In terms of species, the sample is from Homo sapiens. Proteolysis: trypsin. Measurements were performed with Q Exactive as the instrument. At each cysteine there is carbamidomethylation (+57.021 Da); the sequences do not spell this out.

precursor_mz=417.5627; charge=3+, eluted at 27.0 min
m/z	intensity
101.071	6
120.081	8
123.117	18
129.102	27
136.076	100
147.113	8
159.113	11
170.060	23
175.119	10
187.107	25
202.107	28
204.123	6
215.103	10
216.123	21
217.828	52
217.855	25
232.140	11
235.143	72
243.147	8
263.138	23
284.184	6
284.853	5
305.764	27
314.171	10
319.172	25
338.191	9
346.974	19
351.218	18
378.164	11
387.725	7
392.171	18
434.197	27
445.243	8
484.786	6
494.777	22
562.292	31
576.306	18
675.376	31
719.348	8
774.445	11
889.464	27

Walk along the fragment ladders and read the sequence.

Neutral mass 1249.666 Da (precursor m/z 417.5627, 3+).

Stepping through the y ions from the C-terminus, beginning from water plus a proton (19.018):
y1 175.119: +156.101 = R
y2 232.140: +57.021 = G
y3 319.172: +87.032 = S
y4 434.197: +115.025 = D
y5 562.292: +128.095 = K
y6 675.376: +113.084 = L/I
y7 774.445: +99.069 = V
y8 889.464: +115.019 = D
Step from the final y ion to the whole peptide (MH+): 361.21 = residues left unassigned

b series, reading in from the N-terminus, initial value a proton (1.007):
b2 263.138: +262.131 = possibly V + Y
b? 576.306: +313.168 = residues left unassigned

b 263.138 plus y 889.464 differs from the neutral mass plus two protons by 99.08 = V

Partial sequence: <gap 262.131>VDVLKDSGR. L stands for leucine or isoleucine, which have the same mass.

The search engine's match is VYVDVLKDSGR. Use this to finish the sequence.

Gap 262.131 -> VY (262.132)
Total: 1249.667 Da calculated, 1249.666 Da from the precursor.

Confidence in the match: confident
Interpreted peaks: 136.076 Y immonium, 175.119 y_1, 187.107 int VD-CO, 215.103 int VD, 232.140 y_2, 235.143 a_2, 263.138 b_2, 314.171 int VDV, 319.172 y_3, 338.191 y_6++, 378.164 int YVD, 387.725 y_7++, 434.197 y_4, 445.243 y_8++, 494.777 y_9++, 562.292 y_5, 576.306 b_5, 675.376 y_6, 774.445 y_7, 889.464 y_8